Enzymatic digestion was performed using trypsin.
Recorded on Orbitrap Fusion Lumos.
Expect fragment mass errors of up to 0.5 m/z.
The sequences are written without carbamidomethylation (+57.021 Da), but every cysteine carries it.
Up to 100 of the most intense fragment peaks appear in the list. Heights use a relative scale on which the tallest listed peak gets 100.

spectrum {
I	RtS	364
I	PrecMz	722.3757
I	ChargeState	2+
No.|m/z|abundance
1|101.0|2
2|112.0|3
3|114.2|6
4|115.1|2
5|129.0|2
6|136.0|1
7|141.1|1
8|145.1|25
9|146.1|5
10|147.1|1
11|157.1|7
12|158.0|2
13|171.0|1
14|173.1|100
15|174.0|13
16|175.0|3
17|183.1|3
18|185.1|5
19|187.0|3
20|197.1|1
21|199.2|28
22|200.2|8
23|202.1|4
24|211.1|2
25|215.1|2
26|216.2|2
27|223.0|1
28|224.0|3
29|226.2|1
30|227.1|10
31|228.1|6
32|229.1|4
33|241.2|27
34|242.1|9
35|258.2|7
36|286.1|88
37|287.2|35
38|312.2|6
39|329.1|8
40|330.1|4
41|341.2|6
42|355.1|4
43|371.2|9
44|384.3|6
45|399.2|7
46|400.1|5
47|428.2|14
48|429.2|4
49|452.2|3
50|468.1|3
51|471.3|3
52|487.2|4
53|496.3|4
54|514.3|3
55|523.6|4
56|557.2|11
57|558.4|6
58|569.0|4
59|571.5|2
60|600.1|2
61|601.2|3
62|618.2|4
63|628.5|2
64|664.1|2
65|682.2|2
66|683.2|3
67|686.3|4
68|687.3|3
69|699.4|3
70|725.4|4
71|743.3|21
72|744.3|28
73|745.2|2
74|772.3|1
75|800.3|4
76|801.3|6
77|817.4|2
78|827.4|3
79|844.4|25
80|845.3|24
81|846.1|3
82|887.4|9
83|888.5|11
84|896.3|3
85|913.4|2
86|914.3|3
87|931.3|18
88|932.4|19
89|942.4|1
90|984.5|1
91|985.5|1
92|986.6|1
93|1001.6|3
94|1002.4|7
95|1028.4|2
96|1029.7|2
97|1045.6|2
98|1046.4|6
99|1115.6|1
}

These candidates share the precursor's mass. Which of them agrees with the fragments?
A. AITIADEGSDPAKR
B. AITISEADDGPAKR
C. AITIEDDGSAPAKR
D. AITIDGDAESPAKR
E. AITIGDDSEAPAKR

AITIDGDAESPAKR (D).

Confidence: near certain, 99%
Fragment matches:
y4: 471.3
b2: 185.1
b3: 286.1
b4: 399.2
b5: 514.3
b7: 686.3
y8-H2O 2+: 428.2
y9-NH3: 913.4
y10-NH3: 1028.4
b5-H2O: 496.3
a3: 258.2
a4: 371.2